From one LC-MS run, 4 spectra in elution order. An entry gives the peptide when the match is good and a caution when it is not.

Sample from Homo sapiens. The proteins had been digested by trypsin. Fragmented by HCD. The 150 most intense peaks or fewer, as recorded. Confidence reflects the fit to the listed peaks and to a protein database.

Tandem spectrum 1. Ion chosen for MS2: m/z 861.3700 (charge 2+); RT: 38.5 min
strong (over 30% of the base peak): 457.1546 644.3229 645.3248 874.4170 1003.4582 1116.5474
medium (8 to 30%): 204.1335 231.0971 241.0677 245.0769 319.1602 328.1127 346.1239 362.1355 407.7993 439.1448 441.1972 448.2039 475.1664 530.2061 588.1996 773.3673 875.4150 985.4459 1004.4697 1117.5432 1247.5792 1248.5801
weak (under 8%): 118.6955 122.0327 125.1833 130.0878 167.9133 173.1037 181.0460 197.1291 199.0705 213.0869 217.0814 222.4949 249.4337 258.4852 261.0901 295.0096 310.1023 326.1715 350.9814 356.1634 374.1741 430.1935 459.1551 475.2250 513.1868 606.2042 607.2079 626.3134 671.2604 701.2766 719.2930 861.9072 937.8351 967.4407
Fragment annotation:
204.13 y2 +GK
319.16 y3 +D
448.20 y4 +E
644.32 y6 +PV
773.37 y7 +E
874.42 y8 +T
1003.46 y9 +E
1116.55 y10 +L
1247.58 y11 +M
245.08 b2 +ED
346.12 b3 +T
475.17 b4 +E
606.20 b5 +M
719.29 b6 +L
130.09 y1-NH3
430.19 y4-H2O
626.31 y6-H2O
985.45 y9-H2O
328.11 b3-H2O
457.15 b4-H2O
588.20 b5-H2O
701.28 b6-H2O
217.08 a2
197.13 PV internal
213.09 TE-H2O internal
231.10 TE internal
261.09 EM internal
326.17 EPV internal
356.16 EML-H2O internal
362.14 TEM internal
374.17 EML internal
441.20 PVED internal
475.23 TEML internal
607.21 b5 isotope
645.32 y6 isotope
875.42 y8 isotope
1004.47 y9 isotope
1117.54 y10 isotope
1248.58 y11 isotope
Candidate sequences:
1) EDTEMLETEPVEDGK (confidence 99%)
Precursor mass error: -5.5 ppm | Precursor neutral mass: 1720.725 Da

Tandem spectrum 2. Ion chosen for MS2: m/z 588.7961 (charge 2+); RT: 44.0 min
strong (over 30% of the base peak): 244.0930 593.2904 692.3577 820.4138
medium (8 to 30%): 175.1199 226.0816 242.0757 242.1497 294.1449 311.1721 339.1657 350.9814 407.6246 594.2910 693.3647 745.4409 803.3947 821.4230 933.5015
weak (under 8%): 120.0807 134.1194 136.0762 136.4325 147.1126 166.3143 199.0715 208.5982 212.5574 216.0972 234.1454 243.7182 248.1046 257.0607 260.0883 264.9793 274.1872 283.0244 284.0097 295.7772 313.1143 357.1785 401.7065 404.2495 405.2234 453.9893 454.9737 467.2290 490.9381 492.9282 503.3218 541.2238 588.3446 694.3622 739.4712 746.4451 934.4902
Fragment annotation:
175.12 y1 +R
274.19 y2 +V
405.22 y3 +M
593.29 y5 +GM
692.36 y6 +V
820.41 y7 +Q
933.50 y8 +I
244.09 b2 +EN
357.18 b3 +I
803.39 y7-NH3
226.08 b2-H2O
339.17 b3-H2O
467.23 b4-H2O
216.10 a2
242.15 IQ internal
594.29 y5 isotope
693.36 y6 isotope
694.36 y6 2nd isotope
821.42 y7 isotope
Candidate sequences:
1) ENIQVGMMVR (confidence 99%)
Precursor mass error: -1.2 ppm | Precursor neutral mass: 1175.578 Da

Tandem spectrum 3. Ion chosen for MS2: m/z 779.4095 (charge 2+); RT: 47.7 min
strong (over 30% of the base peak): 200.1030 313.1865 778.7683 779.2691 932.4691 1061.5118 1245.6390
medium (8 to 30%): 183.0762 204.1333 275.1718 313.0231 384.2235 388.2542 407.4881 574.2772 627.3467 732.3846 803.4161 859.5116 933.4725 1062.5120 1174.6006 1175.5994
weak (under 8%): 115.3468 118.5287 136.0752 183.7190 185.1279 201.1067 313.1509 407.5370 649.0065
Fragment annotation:
204.13 y2 +GK
275.17 y3 +A
388.25 y4 +L
732.38 y7 +SQQ(+0.98)
803.42 y8 +A
932.47 y9 +E
1061.51 y10 +E
1174.60 y11 +L
1245.64 y12 +A
200.10 b2 +AQ
313.19 b3 +I
384.22 b4 +A
183.08 b2-NH3
185.13 IA internal
201.11 b2 isotope
933.47 y9 isotope
1062.51 y10 isotope
1175.60 y11 isotope
Candidate sequences:
1) AQIALEEASQQ(+0.98)LAGK (confidence 55%)
2) AQIALEEASQ(+0.98)QLAGK (confidence 45%)
Positional isomers that this scan does not fully resolve.
Precursor neutral mass: 1556.804 Da

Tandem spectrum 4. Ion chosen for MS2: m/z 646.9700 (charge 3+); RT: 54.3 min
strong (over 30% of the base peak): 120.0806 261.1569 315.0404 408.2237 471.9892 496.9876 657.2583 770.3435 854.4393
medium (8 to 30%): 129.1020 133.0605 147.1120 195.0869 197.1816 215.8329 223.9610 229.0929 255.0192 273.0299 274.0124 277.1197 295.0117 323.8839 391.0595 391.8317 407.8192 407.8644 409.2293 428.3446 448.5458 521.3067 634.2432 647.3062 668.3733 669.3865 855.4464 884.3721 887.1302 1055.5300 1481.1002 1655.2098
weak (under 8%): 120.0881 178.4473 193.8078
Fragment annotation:
147.11 y1 +K
261.16 y2 +N
408.22 y3 +F
521.31 y4 +L
668.37 y5 +F
854.44 y7 +GE
195.09 b2 +GH
657.26 b6
770.34 b7 +L
884.37 b8 +N
129.10 y1-H2O
229.09 NN internal
277.12 EF internal
120.08 imm. F
409.23 y3 isotope
855.45 y7 isotope
Candidate sequences:
1) GHEEGFLNNSGEFLFNK (confidence 99%)
Precursor mass error: -1.3 ppm | Precursor neutral mass: 1937.888 Da